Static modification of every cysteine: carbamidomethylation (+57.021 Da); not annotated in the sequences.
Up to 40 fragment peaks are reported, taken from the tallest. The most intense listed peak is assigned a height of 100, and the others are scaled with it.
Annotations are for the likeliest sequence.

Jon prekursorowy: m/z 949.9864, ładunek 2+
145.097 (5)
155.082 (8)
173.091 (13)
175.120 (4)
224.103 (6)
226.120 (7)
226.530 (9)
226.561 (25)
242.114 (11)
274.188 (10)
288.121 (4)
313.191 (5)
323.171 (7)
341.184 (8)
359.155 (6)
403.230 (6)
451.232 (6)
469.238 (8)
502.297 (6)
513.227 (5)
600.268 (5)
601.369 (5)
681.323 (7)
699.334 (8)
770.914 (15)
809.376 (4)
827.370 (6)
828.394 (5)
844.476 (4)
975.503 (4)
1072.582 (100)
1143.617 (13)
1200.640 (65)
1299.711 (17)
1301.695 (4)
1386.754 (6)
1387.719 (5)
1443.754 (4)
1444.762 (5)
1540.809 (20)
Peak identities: y(10) = 1072.582 | y(12) = 1200.640 | y(16) = 1540.809 | y(13) = 1299.711 | y(16)++ = 770.914 | y(11) = 1143.617 | b(2) = 173.091 | internal PGS = 242.114 | y(2) = 274.188 | b(2)-H2O = 155.082 | internal PGSVGA = 469.238 | b(8) = 699.334 | internal PGSV = 341.184 | b(8)-H2O = 681.323 | b(3)-H2O = 226.120 | internal PGS-H2O = 224.103 | y(3) = 403.230 | b(4) = 359.155 | y(4) = 502.297 | y(14) = 1386.754 | b(7) = 600.268 | y(5) = 601.369 | y(15) M+1 = 1444.762 | a(2) = 145.097 | b(6) = 513.227 | b(10)-H2O = 809.376 | y(15) = 1443.754 | y(1) = 175.120 | internal TAD = 288.121 | y(8) = 844.476
Peptide: ATADPGSVGAPMSGVVVEVR, probability 0.99
Modified residues: none | Chemical formula: C80H135N23O28S | Calculated monoisotopic mass: 1897.9568 Da | Precursor error: +0.8 ppm | Matched intensity: 83% | Backbone bonds with an ion: 14 of 19 | Protein match: Pyruvate carboxylase (FOMPIDRAFT_1023509, S8FHS0) | Observed mass: 1897.958 Da | Residues whose order the peaks leave open: A1-T2, A3-D4, P11-M12, S13-V15

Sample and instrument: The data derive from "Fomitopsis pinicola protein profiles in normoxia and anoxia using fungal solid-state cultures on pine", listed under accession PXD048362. The sample analysed here came from Fomitopsis pinicola. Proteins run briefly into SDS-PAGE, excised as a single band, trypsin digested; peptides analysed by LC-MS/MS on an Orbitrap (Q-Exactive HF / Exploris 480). The digesting enzyme was trypsin. MS used: Orbitrap Exploris 480.